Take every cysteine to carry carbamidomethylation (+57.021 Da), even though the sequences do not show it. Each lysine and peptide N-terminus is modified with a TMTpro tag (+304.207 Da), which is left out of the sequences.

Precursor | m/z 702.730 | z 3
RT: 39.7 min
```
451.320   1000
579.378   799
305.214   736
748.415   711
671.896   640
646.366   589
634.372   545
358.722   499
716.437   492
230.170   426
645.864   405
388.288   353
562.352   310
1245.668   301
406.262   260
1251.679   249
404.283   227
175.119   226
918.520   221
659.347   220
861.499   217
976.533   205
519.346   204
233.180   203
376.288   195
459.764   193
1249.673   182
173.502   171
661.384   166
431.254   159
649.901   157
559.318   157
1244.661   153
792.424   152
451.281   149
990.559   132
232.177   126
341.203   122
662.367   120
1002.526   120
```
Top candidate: TIDNLGASGGSLHQK
Posterior probability: 0.99
Modified residues: only the fixed ones
Chemical formula: C78[13C]14H154N22[15N]4O29
Calculated mass: 2105.1726 Da
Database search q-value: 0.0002
Explained peaks:
mz,ion
305.214,intact tag
358.722,y3^2
406.262,b1
451.320,y1
519.346,b2
559.318,y8^2
562.352,y2-NH3
579.378,y2
634.372,b3
716.437,y3
748.415,b4
861.499,b5
918.520,b6

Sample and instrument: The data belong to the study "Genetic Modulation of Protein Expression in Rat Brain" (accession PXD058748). Material from Rattus norvegicus was analysed. Sample details: material: whole brain. The peptides come from proteins digested with trypsin. The measurements used Orbitrap Fusion as the mass spectrometer and HCD for fragmentation.